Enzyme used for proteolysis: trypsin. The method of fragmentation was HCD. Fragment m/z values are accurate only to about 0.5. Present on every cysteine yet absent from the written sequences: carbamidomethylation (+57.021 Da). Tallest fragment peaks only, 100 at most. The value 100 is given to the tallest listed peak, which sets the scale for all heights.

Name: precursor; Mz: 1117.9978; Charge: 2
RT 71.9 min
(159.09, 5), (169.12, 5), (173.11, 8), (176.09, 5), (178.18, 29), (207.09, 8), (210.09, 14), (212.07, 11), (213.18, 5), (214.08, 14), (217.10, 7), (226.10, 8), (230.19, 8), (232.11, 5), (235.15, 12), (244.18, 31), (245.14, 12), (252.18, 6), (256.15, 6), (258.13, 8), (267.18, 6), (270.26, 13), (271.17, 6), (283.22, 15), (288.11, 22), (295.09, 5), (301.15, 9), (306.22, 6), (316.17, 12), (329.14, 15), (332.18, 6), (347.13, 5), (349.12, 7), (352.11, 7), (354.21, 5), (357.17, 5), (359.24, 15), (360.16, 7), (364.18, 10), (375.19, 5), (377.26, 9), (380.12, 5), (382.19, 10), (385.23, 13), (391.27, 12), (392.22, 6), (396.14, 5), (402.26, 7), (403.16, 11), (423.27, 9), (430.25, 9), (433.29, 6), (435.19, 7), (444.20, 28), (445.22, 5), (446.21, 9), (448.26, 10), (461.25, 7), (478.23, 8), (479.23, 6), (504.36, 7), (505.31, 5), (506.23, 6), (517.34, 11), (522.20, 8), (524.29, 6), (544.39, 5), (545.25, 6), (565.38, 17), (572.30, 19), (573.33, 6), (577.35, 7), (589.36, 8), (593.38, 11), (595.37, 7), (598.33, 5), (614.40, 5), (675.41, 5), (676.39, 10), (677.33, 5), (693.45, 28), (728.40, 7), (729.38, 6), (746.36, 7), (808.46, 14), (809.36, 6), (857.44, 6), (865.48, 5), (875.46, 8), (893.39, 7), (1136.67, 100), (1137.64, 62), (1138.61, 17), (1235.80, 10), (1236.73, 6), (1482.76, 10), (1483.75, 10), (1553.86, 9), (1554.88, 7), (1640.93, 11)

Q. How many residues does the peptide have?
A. 21 residues long.

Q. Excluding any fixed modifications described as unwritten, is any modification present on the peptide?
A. None.

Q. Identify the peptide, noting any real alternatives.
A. AAASFFSASCVPCADQSSFPK
Probability correct: 99%

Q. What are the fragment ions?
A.
* 214.08 = b3
* 244.18 = y2
* 283.22 = b4-H2O
* 301.15 = b4
* 391.27 = y3
* 430.25 = b5-H2O
* 448.26 = b5
* 461.25 = y4-NH3
* 478.23 = y4
* 565.38 = y5
* 577.35 = b6-H2O
* 595.37 = b6
* 675.41 = y6-H2O
* 676.39 = y6-NH3
* 677.33 = y6-NH3 iso1
* 693.45 = y6
* 808.46 = y7
* 809.36 = y7 iso1
* 1136.67 = y10
* 1137.64 = y10 iso1
* 1235.80 = y11
* 1236.73 = y11 iso1
* 1482.76 = y13
* 1483.75 = y13 iso1
* 1553.86 = y14
* 1554.88 = y14 iso1
* 1640.93 = y15

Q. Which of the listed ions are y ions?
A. y2, y3, y4, y5, y6, y7, y10, y11, y13, y14 and y15.

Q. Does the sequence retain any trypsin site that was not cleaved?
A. Zero missed sites.

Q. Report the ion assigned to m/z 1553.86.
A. The signal at m/z 1553.86 corresponds to y14, namely the last 14 residues (ASCVPCADQSSFPK), charge 1+.

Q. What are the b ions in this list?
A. b3, b4, b5 and b6.